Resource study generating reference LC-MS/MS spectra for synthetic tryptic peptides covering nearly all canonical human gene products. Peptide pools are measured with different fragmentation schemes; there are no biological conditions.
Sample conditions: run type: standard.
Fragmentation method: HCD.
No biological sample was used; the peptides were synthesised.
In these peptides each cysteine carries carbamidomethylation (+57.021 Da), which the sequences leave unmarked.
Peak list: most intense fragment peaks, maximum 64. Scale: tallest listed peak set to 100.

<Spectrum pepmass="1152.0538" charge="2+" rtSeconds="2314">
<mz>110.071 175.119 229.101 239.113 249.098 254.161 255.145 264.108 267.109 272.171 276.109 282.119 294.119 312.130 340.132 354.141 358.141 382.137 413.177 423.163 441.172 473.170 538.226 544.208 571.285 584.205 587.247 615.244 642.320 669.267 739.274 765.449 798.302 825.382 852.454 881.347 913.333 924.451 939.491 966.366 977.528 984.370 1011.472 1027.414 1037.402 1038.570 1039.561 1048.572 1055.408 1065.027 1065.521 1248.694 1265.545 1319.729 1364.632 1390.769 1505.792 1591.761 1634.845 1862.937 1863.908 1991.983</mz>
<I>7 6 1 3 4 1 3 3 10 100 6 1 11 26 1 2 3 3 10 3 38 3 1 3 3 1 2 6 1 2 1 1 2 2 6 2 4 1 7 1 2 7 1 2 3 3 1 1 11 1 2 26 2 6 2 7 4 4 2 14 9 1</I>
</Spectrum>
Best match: SSHEPMEDAAPIVSPLASPDPR
Posterior probability: 99%
Other candidates: n/a
PTMs: none
Elemental formula: C98H155N27O35S
Calculated mass: 2302.0900 Da
Error: +1.3 ppm
Intensity explained: 89%
Neutral mass: 2302.093 Da
Labelled peaks: 110.071 is Imm-H, 175.119 is y1, 229.101 is internal PM, 239.113 is internal HE-CO, 249.098 is internal HE-H2O, 254.161 is y2-H2O, 255.145 is y2-NH3, 267.109 is internal HE, 272.171 is y2, 294.119 is b3-H2O, 312.130 is b3, 340.132 is internal EPM-H2O, 354.141 is internal SHE, 358.141 is internal EPM, 413.177 is a4, 423.163 is b4-H2O, 441.172 is b4, 473.170 is internal PMED, 538.226 is b5, 544.208 is internal PMEDA, 571.285 is y5, 615.244 is internal PMEDAA, 642.320 is y6, 669.267 is b6, 798.302 is b7, 852.454 is y8, 913.333 is b8, 939.491 is y9, 966.366 is b9-H2O, 984.370 is b9, 1027.414 is a10, 1037.402 is b10-H2O, 1038.570 is y10, 1055.408 is b10, 1065.027 is y20++, 1065.521 is y20++ 13C, 1248.694 is y12, 1265.545 is b12, 1319.729 is y13, 1390.769 is y14, 1505.792 is y15, 1634.845 is y16, 1862.937 is y18, 1991.983 is y19